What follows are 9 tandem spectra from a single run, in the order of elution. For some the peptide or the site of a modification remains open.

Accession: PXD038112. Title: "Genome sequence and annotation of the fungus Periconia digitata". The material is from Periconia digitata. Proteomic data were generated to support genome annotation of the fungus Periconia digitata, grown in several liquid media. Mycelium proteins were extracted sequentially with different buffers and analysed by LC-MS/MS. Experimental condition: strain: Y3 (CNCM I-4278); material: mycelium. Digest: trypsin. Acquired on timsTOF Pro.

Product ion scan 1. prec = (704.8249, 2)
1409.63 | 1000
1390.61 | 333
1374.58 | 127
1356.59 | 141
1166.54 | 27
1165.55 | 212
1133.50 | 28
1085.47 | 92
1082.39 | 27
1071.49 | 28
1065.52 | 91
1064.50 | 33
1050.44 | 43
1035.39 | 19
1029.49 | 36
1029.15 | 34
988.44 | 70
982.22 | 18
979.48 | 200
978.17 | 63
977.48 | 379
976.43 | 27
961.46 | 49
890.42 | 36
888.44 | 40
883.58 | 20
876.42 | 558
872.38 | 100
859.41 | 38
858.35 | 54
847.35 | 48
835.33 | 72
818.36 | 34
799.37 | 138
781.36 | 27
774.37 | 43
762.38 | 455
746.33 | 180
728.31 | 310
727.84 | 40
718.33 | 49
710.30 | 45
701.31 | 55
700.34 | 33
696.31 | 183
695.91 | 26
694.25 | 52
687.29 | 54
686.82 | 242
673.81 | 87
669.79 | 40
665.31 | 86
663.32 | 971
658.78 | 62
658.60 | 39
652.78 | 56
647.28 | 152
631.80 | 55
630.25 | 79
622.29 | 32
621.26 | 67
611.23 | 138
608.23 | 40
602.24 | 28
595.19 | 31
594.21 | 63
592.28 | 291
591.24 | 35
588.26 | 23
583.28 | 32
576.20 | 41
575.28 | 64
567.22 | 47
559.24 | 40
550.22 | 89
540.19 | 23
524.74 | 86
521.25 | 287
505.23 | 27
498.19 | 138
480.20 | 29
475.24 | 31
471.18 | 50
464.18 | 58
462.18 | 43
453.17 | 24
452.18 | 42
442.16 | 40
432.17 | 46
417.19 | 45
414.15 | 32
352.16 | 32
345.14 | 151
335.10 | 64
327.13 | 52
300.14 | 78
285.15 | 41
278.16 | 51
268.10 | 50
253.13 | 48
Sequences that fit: {"ENTSTNVAASQMR": 0.99}
Chemical formula: C54H93N19O23S
Backbone bonds with an ion: 8 of 12
Neutral mass: 1407.635 Da
Annotation:
- b3-H2O, 327.13
- b3, 345.14
- b4-H2O, 414.15
- y3-NH3, 417.19
- b4, 432.17
- y4, 521.25
- y11²⁺, 583.28
- y5, 592.28
- y12-NH3²⁺, 631.80
- y6, 663.32
- parent-NH3²⁺, 696.31
- a7, 718.33
- b7-H2O, 728.31
- b7, 746.33
- y7, 762.38
- b8-H2O, 799.37
- y8-NH3, 859.41
- y8, 876.42
- y9, 977.48
- y10, 1064.50
- b11-H2O, 1085.47
- y11, 1165.55

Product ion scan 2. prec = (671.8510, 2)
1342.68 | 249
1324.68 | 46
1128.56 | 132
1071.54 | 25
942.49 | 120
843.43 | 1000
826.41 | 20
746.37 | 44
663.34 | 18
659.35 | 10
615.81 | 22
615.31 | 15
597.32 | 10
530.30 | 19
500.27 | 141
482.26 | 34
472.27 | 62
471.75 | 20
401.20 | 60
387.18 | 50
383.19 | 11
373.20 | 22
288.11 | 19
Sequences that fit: {"LTGEVPSEQQVR": 0.99}
Chemical formula: C56H95N17O21
Backbone bonds with an ion: 8 of 11
Neutral mass: 1341.687 Da
Annotation:
- internal-TGE, 288.11
- a4, 373.20
- b4-H2O, 383.19
- internal-TGEV, 387.18
- b4, 401.20
- y8²⁺, 471.75
- a5, 472.27
- b5-H2O, 482.26
- b5, 500.27
- y4, 530.30
- b6, 597.32
- y11²⁺, 615.31
- y11²⁺ M+1, 615.81
- y5, 659.35
- parent-NH3²⁺, 663.34
- y6, 746.37
- y7-NH3, 826.41
- y7, 843.43
- y8, 942.49
- y9, 1071.54
- y10, 1128.56
- parent, 1342.68

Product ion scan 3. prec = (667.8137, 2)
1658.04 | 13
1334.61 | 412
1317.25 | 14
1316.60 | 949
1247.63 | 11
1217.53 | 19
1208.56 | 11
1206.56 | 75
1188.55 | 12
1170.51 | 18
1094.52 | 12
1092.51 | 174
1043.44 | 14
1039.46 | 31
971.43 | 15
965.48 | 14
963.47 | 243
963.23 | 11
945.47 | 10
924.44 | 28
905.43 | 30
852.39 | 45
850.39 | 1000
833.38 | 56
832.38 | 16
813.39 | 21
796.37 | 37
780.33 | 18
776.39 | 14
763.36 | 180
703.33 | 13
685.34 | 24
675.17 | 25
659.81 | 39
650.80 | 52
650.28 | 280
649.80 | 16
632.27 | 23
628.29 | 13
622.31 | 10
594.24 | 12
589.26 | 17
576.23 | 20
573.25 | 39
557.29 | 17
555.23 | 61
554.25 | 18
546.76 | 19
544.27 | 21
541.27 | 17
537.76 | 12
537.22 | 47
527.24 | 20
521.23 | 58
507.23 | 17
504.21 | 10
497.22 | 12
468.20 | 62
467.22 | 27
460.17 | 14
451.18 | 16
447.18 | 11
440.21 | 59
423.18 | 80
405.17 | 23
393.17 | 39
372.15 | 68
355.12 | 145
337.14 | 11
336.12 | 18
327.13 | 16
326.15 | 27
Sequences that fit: {"QNEISLEQDMK": 0.99}
Chemical formula: C54H91N15O22S
Backbone bonds with an ion: 8 of 10
Neutral mass: 1333.613 Da
Annotation:
- b3-NH3, 355.12
- b3, 372.15
- y3, 393.17
- b4-H2O, 467.22
- b4-NH3, 468.20
- y4-NH3, 504.21
- y4, 521.23
- y9-H2O²⁺, 537.76
- y9²⁺, 546.76
- b5-H2O, 554.25
- b5-NH3, 555.23
- y5-H2O, 632.27
- y5, 650.28
- b6, 685.34
- y6, 763.36
- b7-H2O, 796.37
- y7-H2O, 832.38
- y7-NH3, 833.38
- y7, 850.39
- b8-H2O, 924.44
- y8-H2O, 945.47
- y8, 963.47
- b9-H2O, 1039.46
- y9, 1092.51
- b10-H2O, 1170.51
- y10-H2O, 1188.55
- y10, 1206.56
- parent, 1334.61

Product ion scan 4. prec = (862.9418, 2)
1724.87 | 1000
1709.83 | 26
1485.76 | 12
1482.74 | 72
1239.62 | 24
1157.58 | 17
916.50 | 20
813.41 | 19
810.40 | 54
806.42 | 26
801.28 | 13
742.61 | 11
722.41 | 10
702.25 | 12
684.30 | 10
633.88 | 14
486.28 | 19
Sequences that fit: {"NKPLDLAYPPNEPEK": 0.60}
Neutral mass: 1723.869 Da
Annotation:
- y7, 810.40
- y10, 1157.58
- y13, 1482.74

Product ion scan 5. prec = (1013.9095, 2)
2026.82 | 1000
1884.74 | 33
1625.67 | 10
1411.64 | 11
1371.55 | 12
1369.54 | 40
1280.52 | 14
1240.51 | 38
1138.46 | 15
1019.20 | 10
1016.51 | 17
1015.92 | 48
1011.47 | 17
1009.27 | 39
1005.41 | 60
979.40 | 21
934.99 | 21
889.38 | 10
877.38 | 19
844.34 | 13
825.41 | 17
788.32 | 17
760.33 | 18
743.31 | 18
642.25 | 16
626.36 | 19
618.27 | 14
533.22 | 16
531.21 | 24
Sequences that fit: {"AAMQEQETDFEDDDNLR": 0.90}
Chemical formula: C81H123N23O36S
Backbone bonds with an ion: 6 of 16
Neutral mass: 2025.804 Da
Annotation:
- b5, 531.21
- b6-NH3, 642.25
- a7, 760.33
- b7, 788.32
- b8, 889.38
- parent-NH3²⁺, 1005.41
- y9, 1138.46
- b11, 1280.52
- y13, 1625.67
- y15, 1884.74
- parent, 2026.82

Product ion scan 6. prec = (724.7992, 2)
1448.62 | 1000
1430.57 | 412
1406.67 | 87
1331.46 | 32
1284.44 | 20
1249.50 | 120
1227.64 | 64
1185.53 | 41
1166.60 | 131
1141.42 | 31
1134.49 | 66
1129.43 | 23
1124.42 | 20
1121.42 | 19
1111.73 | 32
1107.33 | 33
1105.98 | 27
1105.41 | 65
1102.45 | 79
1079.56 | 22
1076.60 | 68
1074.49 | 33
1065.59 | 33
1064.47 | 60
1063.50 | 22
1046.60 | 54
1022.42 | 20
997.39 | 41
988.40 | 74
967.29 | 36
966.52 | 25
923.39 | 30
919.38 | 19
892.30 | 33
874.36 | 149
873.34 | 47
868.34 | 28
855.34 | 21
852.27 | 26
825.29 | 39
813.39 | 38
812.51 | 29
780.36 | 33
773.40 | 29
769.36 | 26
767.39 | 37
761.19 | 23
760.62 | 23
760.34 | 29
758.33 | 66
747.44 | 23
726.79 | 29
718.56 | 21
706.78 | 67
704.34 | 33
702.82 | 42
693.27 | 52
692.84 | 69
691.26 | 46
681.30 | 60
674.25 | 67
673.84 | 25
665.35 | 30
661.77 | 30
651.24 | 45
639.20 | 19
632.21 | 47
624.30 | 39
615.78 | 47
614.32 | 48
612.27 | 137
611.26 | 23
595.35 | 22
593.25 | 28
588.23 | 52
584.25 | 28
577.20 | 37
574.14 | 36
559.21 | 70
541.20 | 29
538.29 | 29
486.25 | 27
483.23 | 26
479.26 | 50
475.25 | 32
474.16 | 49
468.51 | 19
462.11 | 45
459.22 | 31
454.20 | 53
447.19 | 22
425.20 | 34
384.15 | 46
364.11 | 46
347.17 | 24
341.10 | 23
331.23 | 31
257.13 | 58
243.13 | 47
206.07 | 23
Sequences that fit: {"QAFNDDFGEDYK": 0.75}
Neutral mass: 1447.584 Da
Annotation:
- b3, 347.17
- y3, 425.20
- b5-NH3, 559.21
- y5-H2O, 593.25
- y5, 611.26
- b6-NH3, 674.25
- b6, 691.26
- y6, 758.33
- y7-H2O, 855.34
- y7, 873.34
- y8, 988.40
- y9, 1102.45
- b10-H2O, 1121.42
- y10, 1249.50

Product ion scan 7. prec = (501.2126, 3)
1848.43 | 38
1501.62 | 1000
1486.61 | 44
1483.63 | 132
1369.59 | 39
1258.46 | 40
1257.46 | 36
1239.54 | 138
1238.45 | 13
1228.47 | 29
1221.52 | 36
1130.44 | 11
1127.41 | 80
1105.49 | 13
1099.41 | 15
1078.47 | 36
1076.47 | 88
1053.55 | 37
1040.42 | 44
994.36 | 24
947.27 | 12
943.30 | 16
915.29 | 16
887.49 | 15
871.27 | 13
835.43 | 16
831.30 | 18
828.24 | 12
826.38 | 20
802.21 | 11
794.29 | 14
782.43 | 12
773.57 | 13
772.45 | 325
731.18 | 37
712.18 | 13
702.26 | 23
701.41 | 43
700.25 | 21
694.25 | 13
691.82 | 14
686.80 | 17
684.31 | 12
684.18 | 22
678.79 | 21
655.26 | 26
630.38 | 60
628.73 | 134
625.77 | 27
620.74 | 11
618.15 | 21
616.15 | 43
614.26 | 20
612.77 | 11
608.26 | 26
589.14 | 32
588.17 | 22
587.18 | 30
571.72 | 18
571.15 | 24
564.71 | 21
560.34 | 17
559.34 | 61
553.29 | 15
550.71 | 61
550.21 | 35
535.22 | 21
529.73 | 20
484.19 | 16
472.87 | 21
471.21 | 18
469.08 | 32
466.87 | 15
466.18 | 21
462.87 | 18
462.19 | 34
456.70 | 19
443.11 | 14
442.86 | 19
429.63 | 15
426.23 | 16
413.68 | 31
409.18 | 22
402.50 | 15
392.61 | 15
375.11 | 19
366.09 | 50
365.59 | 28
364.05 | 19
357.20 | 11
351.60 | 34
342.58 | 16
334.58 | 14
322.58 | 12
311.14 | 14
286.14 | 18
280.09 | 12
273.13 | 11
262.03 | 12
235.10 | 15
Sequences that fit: no peptide assigned
Neutral mass: 1500.616 Da

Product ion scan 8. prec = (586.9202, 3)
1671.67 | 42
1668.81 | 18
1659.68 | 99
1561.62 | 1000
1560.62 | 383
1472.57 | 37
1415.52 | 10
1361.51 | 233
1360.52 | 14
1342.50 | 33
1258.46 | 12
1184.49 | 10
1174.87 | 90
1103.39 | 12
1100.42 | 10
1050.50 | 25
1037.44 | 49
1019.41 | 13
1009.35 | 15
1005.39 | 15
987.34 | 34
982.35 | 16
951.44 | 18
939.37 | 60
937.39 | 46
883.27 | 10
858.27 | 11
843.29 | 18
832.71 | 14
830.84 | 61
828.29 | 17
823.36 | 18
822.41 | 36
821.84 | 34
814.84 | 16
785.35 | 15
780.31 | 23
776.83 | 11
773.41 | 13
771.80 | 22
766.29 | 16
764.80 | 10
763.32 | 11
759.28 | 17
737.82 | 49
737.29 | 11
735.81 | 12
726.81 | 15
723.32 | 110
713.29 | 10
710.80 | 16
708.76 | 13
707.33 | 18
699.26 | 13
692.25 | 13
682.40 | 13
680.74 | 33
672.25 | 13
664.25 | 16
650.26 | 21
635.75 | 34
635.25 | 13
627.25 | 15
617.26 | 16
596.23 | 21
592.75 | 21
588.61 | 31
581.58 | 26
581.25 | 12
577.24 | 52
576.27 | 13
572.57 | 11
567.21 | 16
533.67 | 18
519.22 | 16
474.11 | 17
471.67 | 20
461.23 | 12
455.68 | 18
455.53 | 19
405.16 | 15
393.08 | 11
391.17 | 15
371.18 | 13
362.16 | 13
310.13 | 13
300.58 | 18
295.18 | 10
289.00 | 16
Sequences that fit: no confident match
Neutral mass: 1757.739 Da

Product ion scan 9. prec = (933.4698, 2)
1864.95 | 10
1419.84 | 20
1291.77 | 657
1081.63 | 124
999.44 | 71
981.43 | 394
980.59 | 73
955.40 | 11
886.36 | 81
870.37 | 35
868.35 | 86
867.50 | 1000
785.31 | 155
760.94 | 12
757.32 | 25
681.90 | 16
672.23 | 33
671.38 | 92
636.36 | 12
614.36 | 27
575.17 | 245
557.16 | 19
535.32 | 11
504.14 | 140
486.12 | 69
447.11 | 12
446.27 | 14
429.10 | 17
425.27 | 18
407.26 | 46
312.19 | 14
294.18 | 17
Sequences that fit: {"C[+39.9949]SDTGAPITIPVGPATLGR": 0.70}
Neutral mass: 1864.925 Da
Annotation:
- internal-PIT-H2O, 294.18
- internal-PIT, 312.19
- internal-PITI, 425.27
- b4-H2O, 429.10
- y4, 446.27
- b4, 447.11
- b5-H2O, 486.12
- b5, 504.14
- b6-H2O, 557.16
- b6, 575.17
- y6, 614.36
- y7, 671.38
- b7, 672.23
- y14²⁺, 681.90
- a8, 757.32
- y16²⁺, 760.94
- b8, 785.31
- y9, 867.50
- b9-H2O, 868.35
- b9, 886.36
- y10, 980.59
- b10-H2O, 981.43
- b10, 999.44
- y11, 1081.63
- y13, 1291.77
- y15, 1419.84